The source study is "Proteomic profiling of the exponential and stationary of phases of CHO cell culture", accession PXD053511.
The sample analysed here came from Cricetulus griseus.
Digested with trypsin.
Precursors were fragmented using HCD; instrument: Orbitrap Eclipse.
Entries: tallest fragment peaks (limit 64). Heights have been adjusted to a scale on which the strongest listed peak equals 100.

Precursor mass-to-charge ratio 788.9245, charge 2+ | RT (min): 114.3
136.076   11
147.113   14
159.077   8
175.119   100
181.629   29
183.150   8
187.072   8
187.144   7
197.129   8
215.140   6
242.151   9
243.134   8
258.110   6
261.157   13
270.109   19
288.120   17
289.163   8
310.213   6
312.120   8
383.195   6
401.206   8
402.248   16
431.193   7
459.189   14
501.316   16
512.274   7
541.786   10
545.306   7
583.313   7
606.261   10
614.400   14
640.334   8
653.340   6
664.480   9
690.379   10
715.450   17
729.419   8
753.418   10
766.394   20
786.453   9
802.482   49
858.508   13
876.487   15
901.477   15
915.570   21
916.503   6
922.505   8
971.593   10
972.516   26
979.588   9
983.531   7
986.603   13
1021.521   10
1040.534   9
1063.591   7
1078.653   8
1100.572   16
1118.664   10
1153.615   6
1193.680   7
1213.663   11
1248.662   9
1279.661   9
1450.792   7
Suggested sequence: [-17.0265]-QAEFFLSQQAALLK (high, 90%)
Modified residues: cyclisation to pyroglutamate on the N-terminus | Chemical formula: C74H113N17O21 | Mass error: +3.0 ppm | Explained intensity: 11% | Bond coverage: 5 of 13 | Order taken from the database: Q1-E3, S7-L13
Identified fragments:
136.076   11 "?"
147.113   14 "y1"
159.077   8 "?"
175.119   100 "?"
181.629   29 "?"
183.150   8 "?"
187.072   8 "?"
187.144   7 "?"
197.129   8 "?"
215.140   6 "?"
242.151   9 "?"
243.134   8 "?"
258.110   6 "?"
261.157   13 "?"
270.109   19 "?"
288.120   17 "?"
289.163   8 "?"
310.213   6 "?"
312.120   8 "b3"
383.195   6 "?"
401.206   8 "?"
402.248   16 "?"
431.193   7 "a4"
459.189   14 "b4"
501.316   16 "?"
512.274   7 "?"
541.786   10 "?"
545.306   7 "?"
583.313   7 "?"
606.261   10 "b5"
614.400   14 "?"
640.334   8 "?"
653.340   6 "?"
664.480   9 "?"
690.379   10 "?"
715.450   17 "?"
729.419   8 "?"
753.418   10 "?"
766.394   20 "?"
786.453   9 "?"
802.482   49 "?"
858.508   13 "y8"
876.487   15 "?"
901.477   15 "?"
915.570   21 "?"
916.503   6 "?"
922.505   8 "?"
971.593   10 "y9"
972.516   26 "?"
979.588   9 "?"
983.531   7 "?"
986.603   13 "?"
1021.521   10 "?"
1040.534   9 "?"
1063.591   7 "?"
1078.653   8 "?"
1100.572   16 "?"
1118.664   10 "y10"
1153.615   6 "?"
1193.680   7 "?"
1213.663   11 "?"
1248.662   9 "?"
1279.661   9 "?"
1450.792   7 "?"
Further peaks fit a co-eluting peptide: KPLVIIAEDVDGEALSTLVLNR/3 at m/z 789.12, with y1 (175.119) | y2 (289.163) | y3 (402.248) | y4 (501.316) | y5 (614.400) | b6 (664.480) | y6 (715.450) | y7 (802.482) | y8 (915.570) | b9 (979.588) | y9 (986.603) | b10 (1078.653) | b11 (1193.680) | b14 (1450.792)